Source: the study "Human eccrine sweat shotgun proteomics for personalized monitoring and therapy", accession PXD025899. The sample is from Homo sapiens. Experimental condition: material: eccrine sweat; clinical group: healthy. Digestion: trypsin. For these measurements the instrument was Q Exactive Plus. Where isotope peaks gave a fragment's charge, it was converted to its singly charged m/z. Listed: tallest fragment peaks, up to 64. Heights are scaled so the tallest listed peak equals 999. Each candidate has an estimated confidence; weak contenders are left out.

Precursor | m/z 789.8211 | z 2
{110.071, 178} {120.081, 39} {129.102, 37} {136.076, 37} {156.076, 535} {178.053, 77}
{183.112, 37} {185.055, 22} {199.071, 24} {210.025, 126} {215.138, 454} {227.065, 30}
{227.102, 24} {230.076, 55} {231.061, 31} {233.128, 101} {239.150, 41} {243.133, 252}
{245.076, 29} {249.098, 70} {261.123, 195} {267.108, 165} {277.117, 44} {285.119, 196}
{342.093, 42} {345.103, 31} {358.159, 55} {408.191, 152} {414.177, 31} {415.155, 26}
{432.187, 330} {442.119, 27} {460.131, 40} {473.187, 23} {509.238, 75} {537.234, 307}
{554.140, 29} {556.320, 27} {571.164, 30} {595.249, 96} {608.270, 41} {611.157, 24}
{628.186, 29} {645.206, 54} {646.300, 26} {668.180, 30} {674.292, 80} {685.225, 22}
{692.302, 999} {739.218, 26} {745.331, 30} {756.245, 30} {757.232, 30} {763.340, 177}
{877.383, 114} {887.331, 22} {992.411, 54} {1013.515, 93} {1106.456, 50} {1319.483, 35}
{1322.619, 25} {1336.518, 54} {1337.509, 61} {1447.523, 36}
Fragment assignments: 156.076 is y1+, 285.119 is y2+, 432.187 is y3+, 595.249 is y4+, 692.302 is y5+, 763.340 is y6+, 877.383 is y7+, 992.411 is y8+, 1106.456 is y9+, 243.133 is b2+, 358.159 is b3+, 473.187 is b4+, 887.331 is b8+, 267.108 is y2-H2O+, 414.177 is y3-H2O+, 674.292 is y5-H2O+, 745.331 is y6-H2O+, 1319.483 is y11-NH3+, 685.225 is b6-NH3+, 215.138 is a2+, 227.065 is int(ED-H2O), 230.076 is int(DN), 231.061 is int(DD), 233.128 is int(PY-CO), 245.076 is int(ED), 261.123 is int(PY), 277.117 is int(FE), 345.103 is int(DDN), 408.191 is int(PYF), 415.155 is int(NDNA), 460.131 is int(DDND), 537.234 is int(PYFE), 110.071 is imm. H, 120.081 is imm. F, 136.076 is imm. Y
Match: IEDDNDNAPYFEH
Match probability: 99%
Close rivals: none in contention
Chemical formula: C68H91N17O27; Monoisotopic mass: 1577.6270 Da; Matched intensity: 80%; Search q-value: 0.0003; Protein: Desmocollin-1 (DSC1, Q08554); Organism: Homo sapiens; Termini: one end was not made by the enzyme; Residues whose order the peaks leave open: I1-E2